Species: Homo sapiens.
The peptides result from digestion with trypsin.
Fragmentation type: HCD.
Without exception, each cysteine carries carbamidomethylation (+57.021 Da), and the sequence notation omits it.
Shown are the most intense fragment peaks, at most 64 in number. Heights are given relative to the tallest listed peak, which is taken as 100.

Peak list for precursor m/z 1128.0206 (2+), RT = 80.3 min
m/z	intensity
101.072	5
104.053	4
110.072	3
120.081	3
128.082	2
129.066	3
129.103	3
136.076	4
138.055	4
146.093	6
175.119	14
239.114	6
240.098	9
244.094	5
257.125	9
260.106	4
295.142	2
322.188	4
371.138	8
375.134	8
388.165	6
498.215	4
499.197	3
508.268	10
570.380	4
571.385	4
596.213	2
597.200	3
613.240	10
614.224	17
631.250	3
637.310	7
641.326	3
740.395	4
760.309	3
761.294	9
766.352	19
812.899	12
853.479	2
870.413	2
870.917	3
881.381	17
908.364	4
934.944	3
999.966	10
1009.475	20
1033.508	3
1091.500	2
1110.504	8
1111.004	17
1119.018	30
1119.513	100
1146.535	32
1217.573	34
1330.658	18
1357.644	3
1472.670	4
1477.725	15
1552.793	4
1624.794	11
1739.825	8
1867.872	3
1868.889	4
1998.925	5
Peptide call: QQMQDFFLAHKDEEWFR (firm)
PTMs: none
Chemical formula: C103H143N27O29S
Monoisotopic mass: 2254.0266 Da
Explained intensity: 86%
Protein match: Serrate RNA effector molecule homolog (SRRT, Q9BXP5)
Species: Homo sapiens
Neutral mass: 2254.027 Da
Assignments: y1 = 175.12, y2 = 322.19, y3 = 508.27, y4 = 637.31, y5 = 766.35, y6 = 881.38, y7 = 1009.48, y8 = 1146.54, y9 = 1217.57, y10 = 1330.66, y11 = 1477.73, y12 = 1624.79, y12^2 = 812.90, y13 = 1739.83, y13^2 = 870.41, y14 = 1867.87, y15 = 1998.93, y15^2 = 999.97, b2 = 257.13, b3 = 388.17, b5 = 631.25, b2-H2O = 239.11, b2-NH3 = 240.10, b3-NH3 = 371.14, b4-H2O = 498.22, b4-NH3 = 499.20, b5-H2O = 613.24, b5-NH3 = 614.22, b6-H2O = 760.31, b6-NH3 = 761.29, b7-NH3 = 908.36, b9-H2O = 1091.50, b11-NH3 = 1357.64, b12-NH3 = 1472.67, a1 = 101.07, precursor-H2O^2 = 1119.02, precursor-NH3^2 = 1119.51, int QD = 244.09, int QM = 260.11, int FF = 295.14, int MQD = 375.13, imm M = 104.05, imm H = 110.07, imm F = 120.08, y13^2 iso1 = 870.92, y14 iso1 = 1868.89